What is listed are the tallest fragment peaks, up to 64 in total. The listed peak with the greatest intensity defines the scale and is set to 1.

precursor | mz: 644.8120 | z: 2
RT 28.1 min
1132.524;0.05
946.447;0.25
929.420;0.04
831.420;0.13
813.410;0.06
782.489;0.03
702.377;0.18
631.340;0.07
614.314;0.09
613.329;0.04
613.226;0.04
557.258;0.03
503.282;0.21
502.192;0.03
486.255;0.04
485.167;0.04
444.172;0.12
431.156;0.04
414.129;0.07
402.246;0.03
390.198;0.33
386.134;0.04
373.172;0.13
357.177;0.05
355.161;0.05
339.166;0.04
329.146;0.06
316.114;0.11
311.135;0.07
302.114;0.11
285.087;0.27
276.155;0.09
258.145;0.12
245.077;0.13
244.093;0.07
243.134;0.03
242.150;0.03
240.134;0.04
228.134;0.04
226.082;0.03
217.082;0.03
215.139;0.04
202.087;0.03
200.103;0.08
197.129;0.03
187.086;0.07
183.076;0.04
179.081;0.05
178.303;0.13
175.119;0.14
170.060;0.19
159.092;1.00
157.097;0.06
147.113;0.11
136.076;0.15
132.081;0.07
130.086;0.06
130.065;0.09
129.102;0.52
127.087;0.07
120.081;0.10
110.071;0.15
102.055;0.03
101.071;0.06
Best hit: GVWDEAQINEK
Reliability: 99%
PTMs: none; Mass error: -0.1 ppm; Explained intensity: 70%; Cleavages seen: 9 of 10; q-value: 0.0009; Taxon: Scylla paramamosain; Neutral mass: 1287.609 Da
Identified fragments:
m/z 101.071: imm. Q
m/z 102.055: imm. E
m/z 129.102: a2
m/z 130.086: y1-NH3
m/z 147.113: y1
m/z 157.097: b2
m/z 159.092: imm. W
m/z 200.103: internal AQ
m/z 217.082: internal DE-CO
m/z 226.082: internal NE-H2O
m/z 228.134: internal IN
m/z 242.150: internal QI
m/z 244.093: internal NE
m/z 245.077: internal DE
m/z 258.145: y2-H2O
m/z 276.155: y2
m/z 302.114: internal WD
m/z 311.135: internal EAQ-H2O
m/z 316.114: internal DEA
m/z 329.146: internal EAQ
m/z 339.166: internal INE-H2O
m/z 357.177: internal INE
m/z 373.172: y3-NH3
m/z 390.198: y3
m/z 431.156: internal WDE
m/z 444.172: internal DEAQ
m/z 486.255: y4-NH3
m/z 502.192: internal WDEA
m/z 503.282: y4
m/z 613.329: y5-H2O
m/z 614.314: y5-NH3
m/z 631.340: y5
m/z 702.377: y6
m/z 813.410: y7-H2O
m/z 831.420: y7
m/z 929.420: y8-NH3
m/z 946.447: y8
m/z 1132.524: y9

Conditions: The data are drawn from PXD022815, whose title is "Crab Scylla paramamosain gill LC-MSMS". Sample origin: Scylla paramamosain. The proteins had been digested by trypsin. Run on Orbitrap Fusion Lumos, fragmented with HCD.